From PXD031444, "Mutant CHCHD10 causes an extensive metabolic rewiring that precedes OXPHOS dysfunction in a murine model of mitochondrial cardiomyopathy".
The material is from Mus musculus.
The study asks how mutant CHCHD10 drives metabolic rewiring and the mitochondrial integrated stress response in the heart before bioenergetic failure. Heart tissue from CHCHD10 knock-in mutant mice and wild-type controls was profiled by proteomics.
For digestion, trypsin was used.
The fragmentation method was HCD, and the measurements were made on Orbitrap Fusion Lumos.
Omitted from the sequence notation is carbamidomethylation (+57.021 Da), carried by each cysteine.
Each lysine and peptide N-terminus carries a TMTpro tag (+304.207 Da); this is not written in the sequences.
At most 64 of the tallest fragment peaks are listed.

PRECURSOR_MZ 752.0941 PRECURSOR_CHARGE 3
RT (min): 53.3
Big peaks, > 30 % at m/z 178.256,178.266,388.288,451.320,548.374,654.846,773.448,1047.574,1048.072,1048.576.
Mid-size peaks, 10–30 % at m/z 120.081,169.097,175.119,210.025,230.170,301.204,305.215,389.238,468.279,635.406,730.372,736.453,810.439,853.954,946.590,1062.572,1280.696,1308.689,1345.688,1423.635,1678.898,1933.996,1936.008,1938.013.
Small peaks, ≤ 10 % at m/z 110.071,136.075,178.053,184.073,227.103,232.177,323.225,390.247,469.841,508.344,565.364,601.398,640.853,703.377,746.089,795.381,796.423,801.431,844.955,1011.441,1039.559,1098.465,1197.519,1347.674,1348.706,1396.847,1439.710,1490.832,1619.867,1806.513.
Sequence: AENRFGISEPLTSPK - 90%
Molecular formula: C88[13C]14H166N22[15N]4O30
Share of listed intensity explained: 29%
Cleavages seen: 6 of 14
Protein match: Titin (Ttn, A2ASS6)
Position in protein: 20857-20871
Taxon: Mus musculus
Measured neutral mass: 2253.260 Da
Order not fixed by the main ion series: A1-E9
Ions assigned: 548.37 = y2; 451.32 = y1; 654.85 = b9^2+; 305.22 = tag ion; 635.41 = y3; 853.95 = b13^2+; 810.44 = b12^2+; 946.59 = y6; 736.45 = y4; 1308.69 = b9; 120.08 = immonium F; 1280.70 = a9; 703.38 = b10^2+; 1619.87 = b12; 801.43 = b12-H2O^2+; 746.09 = precursor-H2O^3+; 844.96 = b13-H2O^2+